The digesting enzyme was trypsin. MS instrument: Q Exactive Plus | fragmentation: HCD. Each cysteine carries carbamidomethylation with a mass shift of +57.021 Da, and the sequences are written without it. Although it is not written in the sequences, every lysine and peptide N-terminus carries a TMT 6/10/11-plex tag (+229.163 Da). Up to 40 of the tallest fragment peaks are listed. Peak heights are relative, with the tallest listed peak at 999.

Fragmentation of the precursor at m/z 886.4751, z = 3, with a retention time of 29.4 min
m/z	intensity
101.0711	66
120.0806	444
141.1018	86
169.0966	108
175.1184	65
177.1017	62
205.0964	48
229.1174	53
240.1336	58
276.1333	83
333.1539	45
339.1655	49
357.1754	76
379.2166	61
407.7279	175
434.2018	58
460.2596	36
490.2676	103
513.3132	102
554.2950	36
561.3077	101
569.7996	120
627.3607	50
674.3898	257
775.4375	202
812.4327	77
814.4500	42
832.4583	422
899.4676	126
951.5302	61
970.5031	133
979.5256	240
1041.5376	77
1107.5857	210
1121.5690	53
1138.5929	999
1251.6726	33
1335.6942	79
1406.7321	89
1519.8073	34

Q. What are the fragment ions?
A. y1+ = 175.1184, y4+ = 513.3132, y5+ = 627.3607, y7+ = 812.4327, y8+ = 899.4676, y9+ = 970.5031, y10+ = 1041.5376, y11+ = 1138.5929, y11++ = 569.7996, y12+ = 1251.6726, b2+ = 460.2596, b3+ = 561.3077, b4+ = 674.3898, b5+ = 775.4375, b6+ = 832.4583, b7+ = 979.5256, b8+ = 1107.5857, b10+ = 1335.6942, b11+ = 1406.7321, b12+ = 1519.8073, y11-NH3+ = 1121.5690, b6-H2O+ = 814.4500, a7+ = 951.5302, int PA-CO = 141.1018, int PA = 169.0966, int GF-CO = 177.1017, int GF = 205.0964, int ID = 229.1174, int PAA = 240.1336, int FQ = 276.1333, int GFQ = 333.1539, int QID = 357.1754, int TGFQ = 434.2018, Imm-Q = 101.0711, Imm-F = 120.0806

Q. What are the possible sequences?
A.
  TETITGFQIDAIPAASGQNPIQR (high, 99%)

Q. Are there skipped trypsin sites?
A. Missed sites: 0.

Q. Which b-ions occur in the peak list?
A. b2, b3, b4, b5, b6, b7, b8, b10, b11 and b12.

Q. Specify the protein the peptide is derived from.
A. Fibronectin (FN1, P11722), residues 1933 to 1955.

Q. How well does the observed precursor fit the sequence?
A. Error +0.4 ppm vs. calculated m/z 886.4747.